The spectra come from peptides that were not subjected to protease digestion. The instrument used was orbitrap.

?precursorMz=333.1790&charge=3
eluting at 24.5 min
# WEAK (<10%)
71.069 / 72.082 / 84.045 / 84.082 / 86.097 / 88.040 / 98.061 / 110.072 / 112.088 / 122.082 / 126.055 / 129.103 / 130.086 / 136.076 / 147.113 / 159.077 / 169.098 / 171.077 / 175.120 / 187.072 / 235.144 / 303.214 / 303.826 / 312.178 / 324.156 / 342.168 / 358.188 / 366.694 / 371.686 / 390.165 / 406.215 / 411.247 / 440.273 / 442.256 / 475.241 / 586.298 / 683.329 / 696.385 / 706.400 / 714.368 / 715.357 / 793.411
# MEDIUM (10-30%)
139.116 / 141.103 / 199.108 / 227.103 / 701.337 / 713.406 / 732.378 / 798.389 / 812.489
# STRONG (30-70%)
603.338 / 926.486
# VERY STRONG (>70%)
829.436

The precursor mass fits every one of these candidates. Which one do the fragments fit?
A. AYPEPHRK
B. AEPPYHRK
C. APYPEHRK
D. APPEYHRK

(D)
Counting the matched b and y ions gives 4 for A, 5 for B, 6 for C and 9 for D.

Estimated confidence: secure, 99%
Fragment assignments: [(84.045, "Imm-E-H2O"), (84.082, "Imm-K-NH3"), (110.072, "Imm-H"), (112.088, "Imm-R-NH3"), (129.103, "y1-H2O"), (130.086, "y1-NH3"), (136.076, "Imm-Y"), (141.103, "a2"), (147.113, "y1"), (169.098, "b2"), (199.108, "internal PE-CO"), (227.103, "internal PE"), (303.214, "y2"), (324.156, "internal PPE"), (366.694, "y5^2+"), (390.165, "internal PEY"), (406.215, "y6-H2O^2+"), (440.273, "y3"), (603.338, "y4"), (683.329, "internal PEYHR"), (714.368, "y5-H2O"), (715.357, "y5-NH3"), (732.378, "y5"), (829.436, "y6"), (926.486, "y7")]